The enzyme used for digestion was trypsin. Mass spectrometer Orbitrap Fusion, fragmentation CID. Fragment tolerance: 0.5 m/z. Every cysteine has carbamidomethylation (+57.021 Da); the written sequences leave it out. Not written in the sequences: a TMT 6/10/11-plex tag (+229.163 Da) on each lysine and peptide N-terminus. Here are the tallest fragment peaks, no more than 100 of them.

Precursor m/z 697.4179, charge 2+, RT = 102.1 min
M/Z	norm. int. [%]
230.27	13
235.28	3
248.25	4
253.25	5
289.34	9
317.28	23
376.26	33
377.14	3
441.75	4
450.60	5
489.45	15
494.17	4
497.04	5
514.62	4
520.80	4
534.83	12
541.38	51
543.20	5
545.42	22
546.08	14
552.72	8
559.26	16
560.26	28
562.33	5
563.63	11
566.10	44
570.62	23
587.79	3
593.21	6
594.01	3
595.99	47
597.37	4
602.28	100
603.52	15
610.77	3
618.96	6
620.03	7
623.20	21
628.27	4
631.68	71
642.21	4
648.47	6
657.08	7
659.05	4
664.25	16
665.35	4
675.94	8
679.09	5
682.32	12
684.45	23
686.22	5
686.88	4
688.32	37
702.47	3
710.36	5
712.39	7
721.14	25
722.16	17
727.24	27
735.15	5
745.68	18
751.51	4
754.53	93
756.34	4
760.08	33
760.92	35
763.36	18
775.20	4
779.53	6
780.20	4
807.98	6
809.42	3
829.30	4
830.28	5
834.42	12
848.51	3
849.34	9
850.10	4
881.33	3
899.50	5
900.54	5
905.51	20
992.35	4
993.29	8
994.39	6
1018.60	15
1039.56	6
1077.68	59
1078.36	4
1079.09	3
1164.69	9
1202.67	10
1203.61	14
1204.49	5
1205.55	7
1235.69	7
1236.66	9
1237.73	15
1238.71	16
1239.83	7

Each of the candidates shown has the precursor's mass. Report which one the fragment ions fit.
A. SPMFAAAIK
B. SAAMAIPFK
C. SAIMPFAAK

A

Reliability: confident, 99%
Ion assignments:
| m/z | ion |
|---|---|
| 631.68 | y(4) |
| 1077.68 | y(8) |
| 688.32 | precursor-H2O²⁺ |
| 376.26 | y(1) |
| 560.26 | y(3) |
| 317.28 | b(1) |
| 545.42 | b(3) |
| 905.51 | b(7) |
| 763.36 | b(5) |
| 489.45 | y(2) |
| 1018.60 | b(8) |
| 834.42 | b(6) |
| 849.34 | y(6) |
| 289.34 | a(1) |
| 702.47 | y(5) |
| 377.14 | y(1) isotope |